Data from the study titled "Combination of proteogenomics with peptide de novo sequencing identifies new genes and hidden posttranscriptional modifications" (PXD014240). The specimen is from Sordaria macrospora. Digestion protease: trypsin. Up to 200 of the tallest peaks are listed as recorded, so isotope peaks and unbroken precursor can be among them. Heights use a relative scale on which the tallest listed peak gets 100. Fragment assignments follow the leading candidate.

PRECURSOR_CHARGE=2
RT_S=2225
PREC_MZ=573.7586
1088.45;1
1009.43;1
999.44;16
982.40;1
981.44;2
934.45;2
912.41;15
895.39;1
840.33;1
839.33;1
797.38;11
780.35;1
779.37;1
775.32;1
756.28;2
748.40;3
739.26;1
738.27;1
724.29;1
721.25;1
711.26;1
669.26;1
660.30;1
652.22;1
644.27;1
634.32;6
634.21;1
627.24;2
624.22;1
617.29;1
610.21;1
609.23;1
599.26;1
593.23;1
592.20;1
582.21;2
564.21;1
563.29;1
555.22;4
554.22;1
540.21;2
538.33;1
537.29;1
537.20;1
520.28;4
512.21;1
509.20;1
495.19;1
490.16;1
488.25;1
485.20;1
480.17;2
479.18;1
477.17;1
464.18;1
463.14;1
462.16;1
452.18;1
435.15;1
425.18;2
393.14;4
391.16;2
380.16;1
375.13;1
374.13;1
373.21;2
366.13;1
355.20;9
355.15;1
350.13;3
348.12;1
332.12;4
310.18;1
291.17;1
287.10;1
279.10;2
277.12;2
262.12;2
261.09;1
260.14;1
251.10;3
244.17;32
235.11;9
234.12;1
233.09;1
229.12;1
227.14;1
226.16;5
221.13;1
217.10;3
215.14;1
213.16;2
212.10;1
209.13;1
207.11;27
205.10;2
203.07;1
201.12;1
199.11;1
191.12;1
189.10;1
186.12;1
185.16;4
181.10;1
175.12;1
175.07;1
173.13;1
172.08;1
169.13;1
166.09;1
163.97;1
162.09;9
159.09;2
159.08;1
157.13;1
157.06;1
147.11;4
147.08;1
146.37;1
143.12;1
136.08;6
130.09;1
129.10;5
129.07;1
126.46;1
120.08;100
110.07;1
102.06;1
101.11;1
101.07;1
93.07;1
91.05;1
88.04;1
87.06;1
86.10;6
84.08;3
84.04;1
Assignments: y1 = 147.11; y2 = 244.17; y3 = 373.21; y4 = 520.28; y5 = 634.32; y6 = 797.38; y7 = 912.41; y8 = 999.44; b2 = 235.11; b3 = 350.13; b5 = 627.24; y1-H2O = 129.10; y1-NH3 = 130.09; y2-H2O = 226.16; y2-NH3 = 227.14; y3-H2O = 355.20; y5-NH3 = 617.29; y6-H2O = 779.37; y7-NH3 = 895.39; y8-H2O = 981.44; b2-H2O = 217.10; b3-H2O = 332.12; b4-H2O = 495.19; b5-H2O = 609.23; b5-NH3 = 610.21; b8-H2O = 982.40; a2 = 207.11; internal-SD-CO = 175.07; internal-SD = 203.07; internal-NF-CO = 234.12; internal-DY-CO = 251.10; internal-NF = 262.12; internal-FE = 277.12; internal-DY = 279.10; internal-SDY = 366.13; internal-NFE = 391.16; internal-DYN = 393.14; internal-YNF = 425.18; internal-DYNF = 540.21; internal-YNFE = 554.22; immonium E-H2O = 84.04; immonium K-NH3 = 84.08; immonium N = 87.06; immonium D = 88.04; immonium K = 101.11; immonium E = 102.06; immonium F = 120.08; immonium Y = 136.08
Leading candidate: FSDYNFEPK 99%
Mods: none | Calculated mass: 1145.5029 Da | Precursor mass error: -0.3 ppm | Matched intensity: 81% | Bond coverage: 8 of 8 | Source protein: NAD(P)-binding protein (SMACR_03592, A0A8S9A4M5) | Residues: 183-191 | Protein's organism: Sordaria macrospora | Order not fixed by the main ion series: none